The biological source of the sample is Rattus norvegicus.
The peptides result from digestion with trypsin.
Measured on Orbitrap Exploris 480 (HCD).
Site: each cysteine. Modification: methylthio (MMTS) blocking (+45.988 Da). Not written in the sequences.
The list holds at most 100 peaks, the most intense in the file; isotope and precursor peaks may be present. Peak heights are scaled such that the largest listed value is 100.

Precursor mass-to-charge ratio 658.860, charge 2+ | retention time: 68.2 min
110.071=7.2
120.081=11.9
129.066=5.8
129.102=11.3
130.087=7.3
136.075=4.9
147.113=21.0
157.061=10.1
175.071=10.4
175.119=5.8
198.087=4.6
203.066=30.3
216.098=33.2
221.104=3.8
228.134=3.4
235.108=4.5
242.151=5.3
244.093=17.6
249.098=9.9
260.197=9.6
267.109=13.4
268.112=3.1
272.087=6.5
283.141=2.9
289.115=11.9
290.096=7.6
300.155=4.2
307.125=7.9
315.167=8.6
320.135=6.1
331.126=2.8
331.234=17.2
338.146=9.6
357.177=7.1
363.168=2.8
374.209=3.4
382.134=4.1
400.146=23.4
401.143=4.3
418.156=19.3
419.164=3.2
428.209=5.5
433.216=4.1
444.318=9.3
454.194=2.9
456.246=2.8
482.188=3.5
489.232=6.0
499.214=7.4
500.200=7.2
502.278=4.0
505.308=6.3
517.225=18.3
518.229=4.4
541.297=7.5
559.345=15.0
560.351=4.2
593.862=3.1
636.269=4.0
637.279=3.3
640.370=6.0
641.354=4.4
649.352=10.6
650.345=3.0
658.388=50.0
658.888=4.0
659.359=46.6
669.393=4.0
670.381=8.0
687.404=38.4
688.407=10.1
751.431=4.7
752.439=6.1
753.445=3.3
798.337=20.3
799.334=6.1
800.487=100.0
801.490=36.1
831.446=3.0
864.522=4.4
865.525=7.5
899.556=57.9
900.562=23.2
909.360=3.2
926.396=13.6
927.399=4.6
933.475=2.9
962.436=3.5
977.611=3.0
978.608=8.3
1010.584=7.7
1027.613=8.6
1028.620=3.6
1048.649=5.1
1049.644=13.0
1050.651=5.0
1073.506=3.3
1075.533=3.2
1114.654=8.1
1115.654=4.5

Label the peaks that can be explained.
y1-H2O at 129.102; y1-NH3 at 130.087; y1 at 147.113; a2 at 175.071; int(SQ-H2O) at 198.087; b2 at 203.066; int(SQ) at 216.098; int(QV) at 228.134; int(IQ) at 242.151; int(QD) at 244.093; y2 at 260.197; b3-H2O at 272.087; b3 at 290.096; int(DIA) at 300.155; int(SQV) at 315.167; int(DSQ) at 331.126; y3 at 331.234; int(IQD) at 357.177; b4-H2O at 400.146; b4 at 418.156; b4 isotope at 419.164; y4 at 444.318; int(VIQD) at 456.246; a5 at 489.232; b5-H2O at 499.214; b5-NH3 at 500.200; y9-H2O 2+ at 505.308; b5 at 517.225; b5 isotope at 518.229; y5 at 559.345; y5 isotope at 560.351; parent-NH3 2+ at 650.345; y6-H2O at 669.393; y6-NH3 at 670.381; y6 at 687.404; y6 isotope at 688.407; y7 at 800.487; y7 isotope at 801.490; y8 at 899.556; y8 isotope at 900.562; y9-NH3 at 1010.584; y9 at 1027.613; y9 isotope at 1028.620; y10 at 1114.654; y10 isotope at 1115.654

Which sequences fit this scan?
* SDSQVIQDIALK, very high

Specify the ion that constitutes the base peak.
The m/z 800.487 peak is y7, meaning the last 7 residues (IQDIALK), charge 1+.

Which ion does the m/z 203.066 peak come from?
The peak at m/z 203.066 comes from b2, that is, the first 2 residues (SD), charge 1+.